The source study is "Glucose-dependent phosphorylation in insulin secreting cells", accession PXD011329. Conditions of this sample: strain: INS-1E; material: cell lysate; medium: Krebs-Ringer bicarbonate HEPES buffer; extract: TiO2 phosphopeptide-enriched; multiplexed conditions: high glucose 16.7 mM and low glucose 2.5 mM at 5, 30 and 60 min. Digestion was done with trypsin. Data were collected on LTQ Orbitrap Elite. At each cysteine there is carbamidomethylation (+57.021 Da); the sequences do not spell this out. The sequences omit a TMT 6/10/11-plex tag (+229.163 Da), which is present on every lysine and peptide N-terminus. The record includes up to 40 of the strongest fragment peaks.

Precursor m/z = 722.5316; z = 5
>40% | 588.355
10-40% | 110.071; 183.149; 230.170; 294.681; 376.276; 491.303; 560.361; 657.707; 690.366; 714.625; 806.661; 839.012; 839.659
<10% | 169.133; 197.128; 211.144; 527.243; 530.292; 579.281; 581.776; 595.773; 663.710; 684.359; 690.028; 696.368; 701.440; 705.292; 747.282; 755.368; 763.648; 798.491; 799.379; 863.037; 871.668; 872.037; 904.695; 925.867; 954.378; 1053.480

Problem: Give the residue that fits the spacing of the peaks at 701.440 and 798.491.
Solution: It works out to 97.051, which fits proline (P) (residue mass 97.053).

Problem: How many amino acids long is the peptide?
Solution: It contains 29 residues.

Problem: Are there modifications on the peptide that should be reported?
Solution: Yes. Modification list: phosphorylation on S8.

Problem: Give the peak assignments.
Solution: 110.07 imm(H), 169.13 internal-PV-28, 183.15 internal-PL-28, 197.13 internal-PV, 211.14 internal-PL, 230.17 whole tag, 294.68 y3(2+), 376.28 y1, 491.30 y2, 527.24 b9-98(2+), 588.36 y3, 595.77 b10-98(2+), 701.44 y4, 747.28 b19(3+), 755.37 y18(3+), 798.49 y5, 799.38 b5, 871.67 b22(3+), 904.70 b23(3+), 925.87 b16-98(2+), 954.38 b17-98(2+), 1053.48 b9-98

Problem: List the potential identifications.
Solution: SHETDGGS[Phospho]AHGDEEDDGPHFEPVVPLPDK, 95%

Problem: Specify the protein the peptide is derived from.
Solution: E3 SUMO-protein ligase RanBP2 (Ranbp2, A0A8I5YC36), residues 1147 to 1175.

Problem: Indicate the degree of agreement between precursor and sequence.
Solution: With a calculated m/z of 722.5302, the error comes to +1.9 ppm.